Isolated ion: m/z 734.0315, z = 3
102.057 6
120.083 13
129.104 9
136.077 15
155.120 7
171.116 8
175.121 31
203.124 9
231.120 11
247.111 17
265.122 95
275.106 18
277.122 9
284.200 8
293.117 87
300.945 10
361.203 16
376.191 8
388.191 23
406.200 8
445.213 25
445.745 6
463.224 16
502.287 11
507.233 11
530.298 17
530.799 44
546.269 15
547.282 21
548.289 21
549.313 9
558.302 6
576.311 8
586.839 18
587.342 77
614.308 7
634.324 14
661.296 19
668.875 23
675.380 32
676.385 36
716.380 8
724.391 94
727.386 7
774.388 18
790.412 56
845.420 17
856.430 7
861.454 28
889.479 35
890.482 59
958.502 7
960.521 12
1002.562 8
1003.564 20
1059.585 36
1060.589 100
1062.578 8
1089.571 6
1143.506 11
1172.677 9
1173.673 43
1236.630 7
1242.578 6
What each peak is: 175.121 y(1) +R, 546.269 y(5), 661.296 y(6) +D, 774.388 y(7) +L, 845.420 y(8) +A, 958.502 y(9) +L, 727.386 b(6), 856.430 b(7) +E, 1143.506 b(10) +N(+0.98)GD, 1242.578 b(11) +V, 265.122 y(5)-NH3^2, 102.057 E immonium, 120.083 F immonium
Assignment: DHTFILEN(+0.98)GDVLALDGENAR [0.85]
Mods: deamidation on N8 | Calculated monoisotopic mass: 2199.0444 Da | Mass error: +12.8 ppm | Backbone bonds with an ion: 9 of 19 | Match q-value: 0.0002 | Order not shown by the fragments: D1-L6, N8-D10, G16-A19

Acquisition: The sample was digested using trypsin. Recorded with HCD fragmentation (instrument: Q Exactive HF-X).